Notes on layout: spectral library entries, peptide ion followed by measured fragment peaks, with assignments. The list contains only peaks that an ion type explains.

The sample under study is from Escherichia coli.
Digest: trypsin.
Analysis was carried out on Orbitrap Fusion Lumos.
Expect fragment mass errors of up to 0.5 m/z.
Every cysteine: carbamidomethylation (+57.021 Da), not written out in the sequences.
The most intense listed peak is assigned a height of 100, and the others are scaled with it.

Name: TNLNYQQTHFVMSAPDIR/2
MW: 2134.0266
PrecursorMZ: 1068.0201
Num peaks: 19
175.1 32 y1
216.1 42 b2
271.2 9 y2-NH3
288.2 100 y2
386.2 8 y3-NH3
443.3 17 b4
483.2 15 y4-NH3
500.2 12 y4
554.2 8 y5-NH3
606.2 8 b5
658.2 11 y6
706.2 7 a6
789.5 7 y7
888.4 20 y8
1035.4 10 y9
1100.6 6 b9
1172.5 16 y10
1273.5 7 y11
1274.4 7 y11 isotope
Confidence in the match: 0.99

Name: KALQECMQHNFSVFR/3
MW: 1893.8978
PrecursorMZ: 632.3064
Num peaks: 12
157.1 14 y1-H2O or b3^2+
158.1 25 y1-NH3
175.1 100 y1
183.2 7 b2-NH3
221.1 7 b4^2+
305.2 95 y2-NH3
322.2 20 y2
404.2 7 y3-NH3
508.2 12 y4
655.3 15 y5
769.4 36 y6
906.3 13 y7
Confidence in the match: 0.99